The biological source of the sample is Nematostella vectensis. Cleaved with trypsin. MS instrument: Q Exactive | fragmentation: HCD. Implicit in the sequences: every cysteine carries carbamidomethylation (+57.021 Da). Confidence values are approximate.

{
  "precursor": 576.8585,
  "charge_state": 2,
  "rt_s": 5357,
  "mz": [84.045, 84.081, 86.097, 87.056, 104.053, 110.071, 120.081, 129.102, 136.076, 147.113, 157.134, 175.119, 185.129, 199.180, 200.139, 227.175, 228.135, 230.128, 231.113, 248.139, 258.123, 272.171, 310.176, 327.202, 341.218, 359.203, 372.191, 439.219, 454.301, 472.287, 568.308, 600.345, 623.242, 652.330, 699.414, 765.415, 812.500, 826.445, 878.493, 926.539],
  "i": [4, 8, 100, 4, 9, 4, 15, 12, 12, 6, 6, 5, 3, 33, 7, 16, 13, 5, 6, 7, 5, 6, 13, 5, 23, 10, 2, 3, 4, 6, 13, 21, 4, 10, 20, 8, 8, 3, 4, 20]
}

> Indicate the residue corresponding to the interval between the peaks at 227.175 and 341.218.
They sit 114.043 apart, and that matches asparagine (N) (residue mass 114.043).

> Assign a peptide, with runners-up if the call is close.
ILNLVQISPR
ID confidence: 99%

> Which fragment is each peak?
  84.045 imm(Q-NH3)
  86.097 imm(L/I)
  87.056 imm(N)
  175.119 y1+
  199.180 a2+
  200.139 internal-LN-CO
  227.175 b2+
  228.135 internal-LN
  272.171 y2+
  327.202 internal-NLV
  341.218 b3+
  359.203 y3+
  454.301 b4+
  472.287 y4+
  600.345 y5+
  699.414 y6+
  812.500 y7+
  926.539 y8+

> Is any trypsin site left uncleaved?
No.

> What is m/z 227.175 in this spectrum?
m/z 227.175 is b2+: the first 2 residues (IL), charge 1+.

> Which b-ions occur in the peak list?
b2, b3 and b4.

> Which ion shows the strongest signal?
m/z 86.097 is labelled imm(L/I), which refers to the immonium ion of leucine or isoleucine.